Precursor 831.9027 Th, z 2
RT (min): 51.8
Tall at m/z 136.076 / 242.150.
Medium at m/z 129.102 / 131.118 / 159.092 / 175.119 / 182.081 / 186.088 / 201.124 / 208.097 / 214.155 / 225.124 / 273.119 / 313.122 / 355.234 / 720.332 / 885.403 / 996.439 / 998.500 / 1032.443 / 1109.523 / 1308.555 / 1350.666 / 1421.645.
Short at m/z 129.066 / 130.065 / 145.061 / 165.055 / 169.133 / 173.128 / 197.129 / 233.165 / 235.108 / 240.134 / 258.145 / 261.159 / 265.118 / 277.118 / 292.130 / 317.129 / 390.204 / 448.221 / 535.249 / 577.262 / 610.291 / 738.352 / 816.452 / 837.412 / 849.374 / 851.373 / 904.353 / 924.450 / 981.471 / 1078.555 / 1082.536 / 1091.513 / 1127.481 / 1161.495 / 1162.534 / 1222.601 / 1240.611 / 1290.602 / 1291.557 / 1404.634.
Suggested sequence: IQIFEKGDFSGQMY (near certain)
Molecular formula: C76H111N17O23S; Calculated mass: 1661.7759 Da; Precursor error: +9.0 ppm; Share of listed intensity explained: 63%; Bond coverage: 10 of 13; Source protein: Gamma-crystallin S (CRYGS, P22914); Observed mass: 1661.791 Da; Specificity: one end was not made by the enzyme; Order not shown by the fragments: I1-Q2, D8-F9, S10-G11
Fragment assignments: 242.150 -> b2; 136.076 -> Imm-Y; 313.122 -> y2; 225.124 -> b2-NH3; 182.081 -> y1; 355.234 -> b3; 1421.645 -> y12; 273.119 -> int(SGQ); 1308.555 -> y11; 214.155 -> a2; 186.088 -> int(GQ); 1350.666 -> b12; 1032.443 -> y9; 240.134 -> int(EK-H2O); 261.159 -> int(IF); 390.204 -> int(IFE); 277.118 -> int(FE); 1161.495 -> y10; 145.061 -> int(SG); 1222.601 -> b11; 233.165 -> int(IF-CO); 1404.634 -> y12-NH3; 816.452 -> b7; 904.353 -> y8; 258.145 -> int(EK); 1078.555 -> b9; 292.130 -> int(FSG); 317.129 -> int(GQM); 448.221 -> int(KGDF); 235.108 -> int(FS)

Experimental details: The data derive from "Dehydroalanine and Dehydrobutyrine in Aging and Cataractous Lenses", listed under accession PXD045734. Sample species: Homo sapiens. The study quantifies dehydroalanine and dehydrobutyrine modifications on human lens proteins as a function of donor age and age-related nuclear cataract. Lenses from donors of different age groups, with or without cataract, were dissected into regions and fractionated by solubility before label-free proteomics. Conditions of this sample: material: lens fiber cells; extract: urea-insoluble fraction; lens region: outer nucleus. Digestion enzyme: trypsin. How were the spectra acquired? On Q Exactive, using HCD.